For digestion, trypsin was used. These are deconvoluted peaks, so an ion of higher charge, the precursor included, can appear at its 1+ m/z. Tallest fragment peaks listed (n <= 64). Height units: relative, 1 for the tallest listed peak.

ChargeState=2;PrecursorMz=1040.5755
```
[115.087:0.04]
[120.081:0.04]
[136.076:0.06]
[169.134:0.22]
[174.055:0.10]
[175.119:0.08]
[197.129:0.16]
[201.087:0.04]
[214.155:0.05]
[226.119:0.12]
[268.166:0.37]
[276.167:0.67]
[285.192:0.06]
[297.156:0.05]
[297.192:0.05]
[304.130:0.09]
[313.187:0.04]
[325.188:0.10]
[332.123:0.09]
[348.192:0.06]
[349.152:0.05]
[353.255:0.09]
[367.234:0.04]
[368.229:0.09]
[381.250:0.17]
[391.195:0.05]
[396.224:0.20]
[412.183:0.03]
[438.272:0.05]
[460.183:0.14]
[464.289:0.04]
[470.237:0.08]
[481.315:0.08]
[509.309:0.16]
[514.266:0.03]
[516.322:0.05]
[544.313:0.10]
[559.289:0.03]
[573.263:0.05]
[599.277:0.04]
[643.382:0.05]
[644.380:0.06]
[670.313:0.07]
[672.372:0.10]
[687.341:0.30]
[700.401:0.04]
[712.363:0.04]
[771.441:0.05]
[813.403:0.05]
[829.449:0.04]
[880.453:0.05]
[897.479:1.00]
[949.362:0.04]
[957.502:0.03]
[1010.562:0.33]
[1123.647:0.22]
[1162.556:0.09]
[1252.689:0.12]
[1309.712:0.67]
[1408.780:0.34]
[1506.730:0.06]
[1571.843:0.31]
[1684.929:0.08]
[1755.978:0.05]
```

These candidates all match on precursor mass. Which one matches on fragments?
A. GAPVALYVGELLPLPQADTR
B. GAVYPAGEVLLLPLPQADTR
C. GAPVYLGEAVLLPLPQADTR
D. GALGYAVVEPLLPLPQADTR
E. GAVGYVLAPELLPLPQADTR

Chosen: A (GAPVALYVGELLPLPQADTR). A count of matched b and y ions gives 20 for A, 9 for B, 11 for C, 8 for D and 9 for E.

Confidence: confident, 99%
Fragment matches: imm. Y at 136.076; internal-PV-CO at 169.134; y1 at 175.119; internal-PV at 197.129; b3 at 226.119; internal-APV at 268.166; y2 at 276.167; internal-PQA at 297.156; a4 at 297.192; b4 at 325.188; internal-ALY at 348.192; a5 at 368.229; internal-PVAL at 381.250; y3 at 391.195; b5 at 396.224; internal-PQAD at 412.183; a6 at 481.315; b6 at 509.309; internal-PVALY at 544.313; y5-NH3 at 573.263; internal-PVALYV at 643.382; a7 at 644.380; y6-NH3 at 670.313; b7 at 672.372; y6 at 687.341; b8 at 771.441; y8-NH3 at 880.453; y8 at 897.479; b10 at 957.502; y9 at 1010.562; y10 at 1123.647; y11 at 1252.689; y12 at 1309.712; y13 at 1408.780; y14 at 1571.843; y15 at 1684.929; y16 at 1755.978